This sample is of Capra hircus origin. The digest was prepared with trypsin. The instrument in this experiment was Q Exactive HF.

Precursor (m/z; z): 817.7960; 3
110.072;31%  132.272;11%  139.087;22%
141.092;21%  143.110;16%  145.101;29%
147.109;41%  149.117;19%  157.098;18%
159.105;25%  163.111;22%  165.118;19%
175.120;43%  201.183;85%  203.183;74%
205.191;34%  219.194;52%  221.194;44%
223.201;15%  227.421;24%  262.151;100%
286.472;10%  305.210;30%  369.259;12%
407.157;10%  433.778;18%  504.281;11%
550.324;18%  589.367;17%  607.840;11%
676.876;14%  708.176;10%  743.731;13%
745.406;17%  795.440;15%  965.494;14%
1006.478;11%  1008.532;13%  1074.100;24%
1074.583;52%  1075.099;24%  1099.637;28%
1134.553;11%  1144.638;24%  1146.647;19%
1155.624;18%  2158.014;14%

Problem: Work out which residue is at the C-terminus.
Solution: It is arginine (R).

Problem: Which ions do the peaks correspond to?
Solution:
y1+	175.12
y2+	262.15
y4+	504.28
y6+	1099.64
y6++	550.32
y7++	607.84
b1++	369.26
b2++	433.78
b6++	676.88
cleaved tag	305.21

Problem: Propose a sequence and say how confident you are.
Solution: (+304.21)-K(+304.21)EEELDK(+304.21)YLESR
Certainty: very strong

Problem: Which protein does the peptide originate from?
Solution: Protein phosphatase 1A (A0A8C2NNW8), residues 464 to 475; number of other genes with the same peptide: 7.

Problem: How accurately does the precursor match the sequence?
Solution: Against the calculated m/z of 817.8001, the error is -5.0 ppm.